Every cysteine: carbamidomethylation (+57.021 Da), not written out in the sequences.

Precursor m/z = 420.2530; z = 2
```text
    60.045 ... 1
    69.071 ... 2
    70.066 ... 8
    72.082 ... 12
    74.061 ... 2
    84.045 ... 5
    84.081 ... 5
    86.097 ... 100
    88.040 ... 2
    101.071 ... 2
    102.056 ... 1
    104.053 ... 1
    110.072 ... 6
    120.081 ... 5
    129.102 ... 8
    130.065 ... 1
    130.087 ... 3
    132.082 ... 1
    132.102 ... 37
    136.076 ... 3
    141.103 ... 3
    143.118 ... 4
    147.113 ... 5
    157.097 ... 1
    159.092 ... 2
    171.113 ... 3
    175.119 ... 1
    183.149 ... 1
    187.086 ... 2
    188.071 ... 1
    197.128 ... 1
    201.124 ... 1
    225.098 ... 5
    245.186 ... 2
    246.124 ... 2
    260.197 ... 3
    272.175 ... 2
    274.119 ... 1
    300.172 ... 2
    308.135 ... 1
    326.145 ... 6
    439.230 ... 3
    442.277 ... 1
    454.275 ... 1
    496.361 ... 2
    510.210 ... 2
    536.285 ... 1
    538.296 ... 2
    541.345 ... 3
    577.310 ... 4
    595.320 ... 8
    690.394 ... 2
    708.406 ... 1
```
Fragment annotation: a1 at 60.045 | imm(V) at 72.082 | imm(T) at 74.061 | imm(L/I) at 86.097 | imm(H) at 110.072 | int(VG-CO) at 129.102 | y1 at 132.102 | int(GL-CO) at 143.118 | int(VG) at 157.097 | int(GL) at 171.113 | b2 at 225.098 | y2 at 245.186 | b3-H2O at 308.135 | b3 at 326.145 | b4 at 439.230 | b5 at 538.296 | b6-H2O at 577.310 | b6 at 595.320 | b7-H2O at 690.394 | b7 at 708.406
Ranking:
  SHTLVGLL (confidence 98%)
Mods: none
Specificity: one end was not made by the enzyme
Order not fixed by the main ion series: S1-H2

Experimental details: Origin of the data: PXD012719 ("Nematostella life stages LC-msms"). Organism: Nematostella vectensis. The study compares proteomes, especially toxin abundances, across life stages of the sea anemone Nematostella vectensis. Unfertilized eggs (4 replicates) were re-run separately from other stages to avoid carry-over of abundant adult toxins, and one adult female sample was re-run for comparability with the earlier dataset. Digestion of the proteins employed trypsin. Tandem mass spectra were obtained on Q Exactive. Charge deconvolution was applied to those fragments whose charge was readable.